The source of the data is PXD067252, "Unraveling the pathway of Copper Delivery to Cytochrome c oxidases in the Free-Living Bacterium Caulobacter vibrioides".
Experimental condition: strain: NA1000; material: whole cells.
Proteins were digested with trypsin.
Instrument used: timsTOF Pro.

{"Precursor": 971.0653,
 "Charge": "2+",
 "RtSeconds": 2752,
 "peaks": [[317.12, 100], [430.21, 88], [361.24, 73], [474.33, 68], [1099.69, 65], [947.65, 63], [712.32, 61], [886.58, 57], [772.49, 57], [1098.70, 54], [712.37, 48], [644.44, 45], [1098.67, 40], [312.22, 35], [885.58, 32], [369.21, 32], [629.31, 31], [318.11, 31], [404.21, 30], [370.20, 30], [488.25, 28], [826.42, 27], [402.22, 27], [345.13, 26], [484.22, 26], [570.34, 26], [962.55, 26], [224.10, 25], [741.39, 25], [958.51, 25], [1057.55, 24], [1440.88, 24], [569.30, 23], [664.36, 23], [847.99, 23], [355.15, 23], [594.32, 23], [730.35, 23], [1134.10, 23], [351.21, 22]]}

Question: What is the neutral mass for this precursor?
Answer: 1940.116 Da = 2 × (m/z − 1.00728).

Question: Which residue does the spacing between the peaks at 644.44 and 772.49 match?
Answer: Gap of 128.05 observed, consistent with residue mass 128.06 for glutamine (Q).

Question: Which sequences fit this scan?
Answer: MANIAQTINVLQAVILTK - firm, 99%

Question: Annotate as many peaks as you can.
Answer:
- b3, 317.12
- y3, 361.24
- b4, 430.21
- y4, 474.33
- b5-NH3, 484.22
- b6, 629.31
- y6, 644.44
- b7, 730.35
- y7, 772.49
- b8-NH3, 826.42
- y8, 885.58
- precursor-NH3++, 962.55
- y10, 1098.70
- y13, 1440.88

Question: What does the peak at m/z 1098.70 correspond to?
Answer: The identity of the m/z 1098.70 peak is y10: the last 10 residues (NVLQAVILTK), charge 1+.

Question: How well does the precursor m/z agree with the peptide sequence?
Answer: Error +1.6 ppm vs. calculated m/z 971.0637.

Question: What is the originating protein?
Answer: non-reducing end alpha-L-arabinofuranosidase (abfA, A0A0H3C6Q9), residues 364 to 381.